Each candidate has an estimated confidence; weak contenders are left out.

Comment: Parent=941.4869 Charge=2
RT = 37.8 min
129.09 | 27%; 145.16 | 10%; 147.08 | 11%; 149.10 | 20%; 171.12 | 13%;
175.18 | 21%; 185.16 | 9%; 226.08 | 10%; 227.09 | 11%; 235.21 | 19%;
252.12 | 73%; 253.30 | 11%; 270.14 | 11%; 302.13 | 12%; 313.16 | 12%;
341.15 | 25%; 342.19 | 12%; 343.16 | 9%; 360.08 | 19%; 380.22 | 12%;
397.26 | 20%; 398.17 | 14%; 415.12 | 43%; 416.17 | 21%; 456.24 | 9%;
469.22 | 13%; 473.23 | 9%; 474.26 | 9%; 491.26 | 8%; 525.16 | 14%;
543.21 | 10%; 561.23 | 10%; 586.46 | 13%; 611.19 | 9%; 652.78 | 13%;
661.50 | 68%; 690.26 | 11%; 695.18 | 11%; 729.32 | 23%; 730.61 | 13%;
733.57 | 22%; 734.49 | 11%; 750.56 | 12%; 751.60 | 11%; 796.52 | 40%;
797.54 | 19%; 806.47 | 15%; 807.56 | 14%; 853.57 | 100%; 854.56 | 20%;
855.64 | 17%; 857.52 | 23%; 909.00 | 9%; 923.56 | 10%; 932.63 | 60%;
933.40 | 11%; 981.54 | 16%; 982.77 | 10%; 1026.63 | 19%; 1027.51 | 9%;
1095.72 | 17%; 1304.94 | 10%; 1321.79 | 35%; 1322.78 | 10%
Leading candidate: ATEDGSPENKGPLLINAR (confidence 99%)
Mods: none
Monoisotopic mass: 1880.9592 Da
Precursor mass error: +0.0 ppm
Cleavages seen: 12 of 17
Measured neutral mass: 1880.959 Da
Explained peaks:
175.18  y1+
360.08  y3+
473.23  y4+
586.46  y5+
796.52  y7+
853.57  y8+
981.54  y9+
1095.72  y10+
1321.79  y12+
661.50  y12++
733.57  y14++
302.13  b3+
474.26  b5+
561.23  b6+
543.21  b6-H2O+
145.16  a2+
456.24  b5-H2O+ or y4-NH3+
932.63  precursor-H2O++
797.54  y7+ isotope
854.56  y8+ isotope
1322.78  y12+ isotope

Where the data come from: Species sampled: Mycolicibacterium smegmatis. Conditions of this sample: material: whole cells; medium: Middlebrook 7H9; time: mid-exponential phase (OD600 0.8); genotype: nagA deletion mutant. Peptides were generated by digestion with trypsin. MS instrument: Orbitrap Fusion. MS2 resolution: low (0.5 m/z tolerance).